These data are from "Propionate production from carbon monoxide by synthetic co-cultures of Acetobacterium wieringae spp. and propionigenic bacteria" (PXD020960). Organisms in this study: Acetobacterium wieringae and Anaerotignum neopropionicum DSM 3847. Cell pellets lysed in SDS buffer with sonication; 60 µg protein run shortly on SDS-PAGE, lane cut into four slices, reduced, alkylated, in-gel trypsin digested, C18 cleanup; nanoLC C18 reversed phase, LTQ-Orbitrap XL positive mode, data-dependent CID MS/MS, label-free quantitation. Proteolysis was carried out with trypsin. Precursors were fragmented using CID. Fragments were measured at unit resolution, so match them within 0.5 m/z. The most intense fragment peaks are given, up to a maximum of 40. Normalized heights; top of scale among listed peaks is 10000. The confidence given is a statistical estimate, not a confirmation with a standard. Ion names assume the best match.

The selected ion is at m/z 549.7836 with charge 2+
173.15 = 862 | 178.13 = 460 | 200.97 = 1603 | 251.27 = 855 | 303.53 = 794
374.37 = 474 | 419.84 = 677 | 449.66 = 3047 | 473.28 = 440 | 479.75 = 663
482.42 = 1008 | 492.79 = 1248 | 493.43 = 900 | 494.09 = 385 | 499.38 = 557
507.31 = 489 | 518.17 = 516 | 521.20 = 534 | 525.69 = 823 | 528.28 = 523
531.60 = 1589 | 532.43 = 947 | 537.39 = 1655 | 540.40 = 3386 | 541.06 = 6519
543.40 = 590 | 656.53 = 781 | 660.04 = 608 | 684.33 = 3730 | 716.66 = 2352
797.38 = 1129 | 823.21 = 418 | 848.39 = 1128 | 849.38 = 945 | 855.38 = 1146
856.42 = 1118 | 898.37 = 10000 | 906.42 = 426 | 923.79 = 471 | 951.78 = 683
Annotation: {"898.37": "y7", "541.06": "prec-H2O^2+", "684.33": "y5", "449.66": "y7^2+", "537.39": "y4", "200.97": "b2", "797.38": "y6", "173.15": "a2", "499.38": "y8^2+", "374.37": "y3", "906.42": "b8-H2O"}
First choice: TVTIM(ox)YAQR
Reliability: 0.99
Mods: oxidation on M5 | Molecular formula: C47H79N13O15S | Intensity explained: 53% | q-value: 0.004 | Precursor neutral mass: 1097.553 Da | Residues the ladder does not order: A7-R9